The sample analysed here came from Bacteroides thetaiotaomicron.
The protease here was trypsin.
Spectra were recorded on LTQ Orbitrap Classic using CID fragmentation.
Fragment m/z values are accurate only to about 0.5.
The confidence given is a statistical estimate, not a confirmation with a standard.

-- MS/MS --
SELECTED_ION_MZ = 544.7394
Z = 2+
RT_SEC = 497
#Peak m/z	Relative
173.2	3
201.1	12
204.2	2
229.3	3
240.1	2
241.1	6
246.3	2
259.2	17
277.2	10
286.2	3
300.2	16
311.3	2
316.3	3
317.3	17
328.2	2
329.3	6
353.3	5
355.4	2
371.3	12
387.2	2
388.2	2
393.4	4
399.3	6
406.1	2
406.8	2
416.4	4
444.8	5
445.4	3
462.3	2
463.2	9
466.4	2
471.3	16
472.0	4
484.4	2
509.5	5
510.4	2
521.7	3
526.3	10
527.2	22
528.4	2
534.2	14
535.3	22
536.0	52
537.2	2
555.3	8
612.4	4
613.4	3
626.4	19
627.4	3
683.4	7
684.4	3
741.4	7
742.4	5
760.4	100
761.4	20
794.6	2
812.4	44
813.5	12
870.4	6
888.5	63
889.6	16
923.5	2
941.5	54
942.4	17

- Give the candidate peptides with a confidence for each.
  * AEKPEAGEEE [very high]

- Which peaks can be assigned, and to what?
  277.2: y2, 406.1: y3, 463.2: y4, 534.2: y5, 760.4: y7, 888.5: y8, 444.8: y8^2, 201.1: b2, 329.3: b3, 555.3: b5, 626.4: b6, 683.4: b7, 812.4: b8, 941.5: b9, 471.3: b9^2, 259.2: y2-H2O, 870.4: y8-H2O, 311.3: b3-H2O, 923.5: b9-H2O, 173.2: a2, 536.0: p-H2O^2, 627.4: b6 isotope, 684.4: b7 isotope, 761.4: y7 isotope, 813.5: b8 isotope, 889.6: y8 isotope, 942.4: b9 isotope

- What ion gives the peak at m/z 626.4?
  Identity of m/z 626.4: b6 - the first 6 residues (AEKPEA), charge 1+.

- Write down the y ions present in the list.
  y2, y3, y4, y5, y7 and y8.